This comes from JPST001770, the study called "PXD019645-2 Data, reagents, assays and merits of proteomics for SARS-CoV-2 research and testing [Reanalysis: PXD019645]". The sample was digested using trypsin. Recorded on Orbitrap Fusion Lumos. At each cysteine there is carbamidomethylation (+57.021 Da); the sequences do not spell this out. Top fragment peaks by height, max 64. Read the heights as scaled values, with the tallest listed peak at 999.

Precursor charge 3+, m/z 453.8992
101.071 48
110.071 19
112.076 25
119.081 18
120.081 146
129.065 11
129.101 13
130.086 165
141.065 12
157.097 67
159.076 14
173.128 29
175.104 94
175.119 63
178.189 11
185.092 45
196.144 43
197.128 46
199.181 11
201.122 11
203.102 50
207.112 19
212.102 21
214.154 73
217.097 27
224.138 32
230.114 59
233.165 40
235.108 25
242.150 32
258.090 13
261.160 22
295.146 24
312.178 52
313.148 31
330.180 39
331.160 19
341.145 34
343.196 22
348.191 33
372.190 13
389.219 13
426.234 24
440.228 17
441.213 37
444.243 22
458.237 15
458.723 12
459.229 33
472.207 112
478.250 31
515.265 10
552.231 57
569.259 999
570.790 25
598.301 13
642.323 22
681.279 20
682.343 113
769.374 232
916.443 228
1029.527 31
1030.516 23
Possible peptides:
#1 TTQLFSLPCHR (prob. 0.99)
Modifications: only the fixed ones; Calculated monoisotopic mass: 1358.6765 Da; Explained intensity: 76%; Bond coverage: 9 of 10; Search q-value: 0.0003; Order not shown by the fragments: none
Fragment ions: 101.071 -> Imm-Q, 110.071 -> Imm-H, 120.081 -> Imm-F, 173.128 -> int SL-CO, 175.119 -> y1, 185.092 -> b2-H2O, 201.122 -> int SL, 203.102 -> b2, 207.112 -> int FS-CO, 212.102 -> int TQ-H2O, 214.154 -> int QL-CO, 217.097 -> int FS-H2O, 230.114 -> int TQ, 233.165 -> int LF-CO, 235.108 -> int FS, 242.150 -> int QL, 258.090 -> int PC, 261.160 -> int LF, 312.178 -> y2, 313.148 -> b3-H2O, 330.180 -> int LFS-H2O, 331.160 -> b3, 343.196 -> int TQL, 348.191 -> int LFS, 389.219 -> int QLF, 426.234 -> b4-H2O, 444.243 -> b4, 458.723 -> y7(2+), 472.207 -> y3, 515.265 -> y8(2+), 552.231 -> y4-NH3, 569.259 -> y4, 682.343 -> y5, 769.374 -> y6, 916.443 -> y7, 1029.527 -> y8